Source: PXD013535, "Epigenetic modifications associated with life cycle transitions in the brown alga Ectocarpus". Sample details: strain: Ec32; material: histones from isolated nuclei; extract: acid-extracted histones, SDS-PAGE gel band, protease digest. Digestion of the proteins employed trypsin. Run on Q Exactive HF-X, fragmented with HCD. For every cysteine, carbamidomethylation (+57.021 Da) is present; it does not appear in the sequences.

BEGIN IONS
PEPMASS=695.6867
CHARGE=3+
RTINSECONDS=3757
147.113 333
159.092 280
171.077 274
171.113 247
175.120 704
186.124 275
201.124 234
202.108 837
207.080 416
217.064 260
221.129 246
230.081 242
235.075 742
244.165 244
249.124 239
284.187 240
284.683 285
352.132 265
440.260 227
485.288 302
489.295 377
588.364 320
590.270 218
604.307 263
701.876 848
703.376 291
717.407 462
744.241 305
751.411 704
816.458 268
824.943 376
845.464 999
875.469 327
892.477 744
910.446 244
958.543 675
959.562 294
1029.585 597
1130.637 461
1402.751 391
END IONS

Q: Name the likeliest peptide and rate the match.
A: M[Oxidation]STTFVGNTTAIQEVWKR
Match confidence: 0.99

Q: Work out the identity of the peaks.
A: immonium W at 159.092, b2-CH4SO at 171.077, y1 at 175.120, a2 at 207.080, b2-H2O at 217.064, int TF-CO at 221.129, b2 at 235.075, int TF at 249.124, y3 at 489.295, y4 at 588.364, y12^2 at 701.876, y5 at 717.407, y13^2 at 751.411, y14^2 at 824.943, y6 at 845.464, y15^2 at 875.469, y7 at 958.543, y8 at 1029.585, y9 at 1130.637, y12 at 1402.751

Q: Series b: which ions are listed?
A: b2.

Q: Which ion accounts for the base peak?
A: m/z 845.464 corresponds to y6, i.e. the last 6 residues (QEVWKR), charge 1+.

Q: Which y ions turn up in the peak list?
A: y1, y3, y4, y5, y6, y7, y8, y9, y12, y13, y14 and y15.

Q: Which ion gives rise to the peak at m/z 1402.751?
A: The ion at m/z 1402.751 is y12, corresponding to the last 12 residues (GNTTAIQEVWKR), charge 1+.